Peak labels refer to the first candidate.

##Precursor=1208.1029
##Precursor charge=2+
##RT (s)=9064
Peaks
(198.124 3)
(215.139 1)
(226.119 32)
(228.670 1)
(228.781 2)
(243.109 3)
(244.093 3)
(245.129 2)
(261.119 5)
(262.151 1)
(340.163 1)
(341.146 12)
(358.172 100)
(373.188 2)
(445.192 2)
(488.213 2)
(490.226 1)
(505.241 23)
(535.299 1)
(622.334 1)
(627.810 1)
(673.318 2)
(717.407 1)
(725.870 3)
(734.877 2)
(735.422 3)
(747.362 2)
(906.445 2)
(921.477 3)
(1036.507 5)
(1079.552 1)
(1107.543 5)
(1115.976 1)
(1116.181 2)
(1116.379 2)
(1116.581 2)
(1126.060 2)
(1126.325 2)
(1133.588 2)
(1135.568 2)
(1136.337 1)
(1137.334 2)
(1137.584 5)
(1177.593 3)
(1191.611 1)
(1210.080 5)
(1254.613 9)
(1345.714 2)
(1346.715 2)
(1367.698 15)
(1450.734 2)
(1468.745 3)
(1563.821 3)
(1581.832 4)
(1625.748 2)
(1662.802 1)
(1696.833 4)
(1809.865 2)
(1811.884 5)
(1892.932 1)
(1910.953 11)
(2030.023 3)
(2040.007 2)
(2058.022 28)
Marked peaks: y2 +QN at 261.119 | y3 +P at 358.172 | y4 +F at 505.241 | b5 at 535.299 | b6 +S at 622.334 | b7 +L at 735.422 | b9 +GE at 921.477 | b10 +D at 1036.507 | b11 +A at 1107.543 | b12 +F at 1254.613 | b12++ at 627.810 | b13 +I at 1367.698 | b14 +T at 1468.745 | b14++ at 734.877 | b15 +I at 1581.832 | b17 +DD at 1811.884 | b17++ at 906.445 | b18 +V at 1910.953 | b19 +F at 2058.022 | y2-H2O at 243.109 | y2-NH3 at 244.093 | y3-H2O at 340.163 | y3-NH3 at 341.146 | y4-NH3 at 488.213 | b7-H2O at 717.407 | b14-H2O at 1450.734 | b14-H2O++ at 725.870 | b15-H2O at 1563.821 | b18-H2O at 1892.932 | b19-H2O at 2040.007 | a11 at 1079.552 | a19 at 2030.023 | internal PQ-CO at 198.124 | internal IT at 215.139 | internal PQ at 226.119 | internal FP at 245.129 | internal FPQ at 373.188 | internal TIDD at 445.192
Best hit: VIGQHSLGEDAFITIDDVFPQN
Match confidence: 99%
Alternatives: none found
Modifications: none | Precursor error: +6.6 ppm | Bonds covered: 14 of 21 | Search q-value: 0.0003 | Measured neutral mass: 2414.191 Da

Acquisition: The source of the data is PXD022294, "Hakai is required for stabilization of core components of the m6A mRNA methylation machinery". In terms of species, the sample is from Drosophila melanogaster. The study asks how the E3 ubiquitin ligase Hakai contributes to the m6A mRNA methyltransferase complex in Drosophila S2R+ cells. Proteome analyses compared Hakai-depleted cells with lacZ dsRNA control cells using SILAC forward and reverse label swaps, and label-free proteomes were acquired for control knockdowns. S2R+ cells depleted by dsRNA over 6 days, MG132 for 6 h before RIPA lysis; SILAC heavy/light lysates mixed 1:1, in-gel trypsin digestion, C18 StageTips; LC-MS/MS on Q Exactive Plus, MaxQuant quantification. Recorded for this sample: strain: S2R+; material: cells; silac mix: Hakai knockdown (heavy) vs lacZ control knockdown (light), forward. enzyme=trypsin. Run on Q Exactive Plus, fragmented with HCD.